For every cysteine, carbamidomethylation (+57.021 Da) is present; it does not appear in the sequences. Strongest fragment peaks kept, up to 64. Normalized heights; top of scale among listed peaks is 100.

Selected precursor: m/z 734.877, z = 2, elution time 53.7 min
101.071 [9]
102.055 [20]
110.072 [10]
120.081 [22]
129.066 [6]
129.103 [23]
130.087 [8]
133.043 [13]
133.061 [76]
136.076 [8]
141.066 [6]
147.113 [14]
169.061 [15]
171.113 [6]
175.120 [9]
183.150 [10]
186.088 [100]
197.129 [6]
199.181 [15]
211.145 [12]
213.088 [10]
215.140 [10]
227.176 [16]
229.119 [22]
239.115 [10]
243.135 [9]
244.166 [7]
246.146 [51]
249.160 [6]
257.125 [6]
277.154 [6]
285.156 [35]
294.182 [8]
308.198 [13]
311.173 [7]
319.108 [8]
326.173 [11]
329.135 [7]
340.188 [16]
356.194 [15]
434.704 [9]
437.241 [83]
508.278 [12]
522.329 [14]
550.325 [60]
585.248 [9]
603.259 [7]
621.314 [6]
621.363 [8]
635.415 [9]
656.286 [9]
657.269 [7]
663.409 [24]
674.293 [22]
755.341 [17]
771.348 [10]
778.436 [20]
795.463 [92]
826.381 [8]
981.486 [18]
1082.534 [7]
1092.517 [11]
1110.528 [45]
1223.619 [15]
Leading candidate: GQVASCAPPLEILN - 0.99
Elemental formula: C63H105N17O21S | Backbone bonds with an ion: 10 of 13 | Source protein: Complement factor H (Cfh, P06909) | Protein positions: 624-637 | Taxon: Mus musculus | Specificity: one end was not made by the enzyme | Stretches of unproven order: G1-Q2, S5-C6, P9-L10
Fragment assignments:
101.071 [9] = immonium Q
102.055 [20] = immonium E
110.072 [10] = ?
120.081 [22] = ?
129.066 [6] = ?
129.103 [23] = ?
130.087 [8] = ?
133.043 [13] = immonium C(cam)
133.061 [76] = y_1
136.076 [8] = ?
141.066 [6] = ?
147.113 [14] = ?
169.061 [15] = b_2-NH3
171.113 [6] = internal VA
175.120 [9] = ?
183.150 [10] = internal PL-CO
186.088 [100] = b_2
197.129 [6] = ?
199.181 [15] = internal IL-CO
211.145 [12] = internal PL
213.088 [10] = ?
215.140 [10] = internal LE-CO
227.176 [16] = internal IL
229.119 [22] = y_2-NH3
239.115 [10] = ?
243.135 [9] = internal LE
244.166 [7] = ?
246.146 [51] = y_2
249.160 [6] = ?
257.125 [6] = ?
277.154 [6] = ?
285.156 [35] = b_3
294.182 [8] = ?
308.198 [13] = internal PPL
311.173 [7] = ?
319.108 [8] = internal ASC
326.173 [11] = ?
329.135 [7] = ?
340.188 [16] = internal PLE
356.194 [15] = b_4
434.704 [9] = ?
437.241 [83] = internal PPLE
508.278 [12] = ?
522.329 [14] = ?
550.325 [60] = internal PPLEI
585.248 [9] = b_6-H2O
603.259 [7] = b_6
621.314 [6] = ?
621.363 [8] = ?
635.415 [9] = ?
656.286 [9] = b_7-H2O
657.269 [7] = b_7-NH3
663.409 [24] = internal PPLEIL
674.293 [22] = b_7
755.341 [17] = ?
771.348 [10] = b_8
778.436 [20] = y_7-NH3
795.463 [92] = y_7
826.381 [8] = ?
981.486 [18] = b_10
1082.534 [7] = a_11
1092.517 [11] = b_11-H2O
1110.528 [45] = b_11
1223.619 [15] = b_12

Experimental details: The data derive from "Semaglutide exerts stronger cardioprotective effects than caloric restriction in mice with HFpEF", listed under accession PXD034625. Biological source: Mus musculus. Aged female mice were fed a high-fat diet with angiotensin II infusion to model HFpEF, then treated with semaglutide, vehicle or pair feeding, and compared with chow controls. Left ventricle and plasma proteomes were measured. Sample details: material: blood plasma. Digestion protease: trypsin. Frag. method: HCD.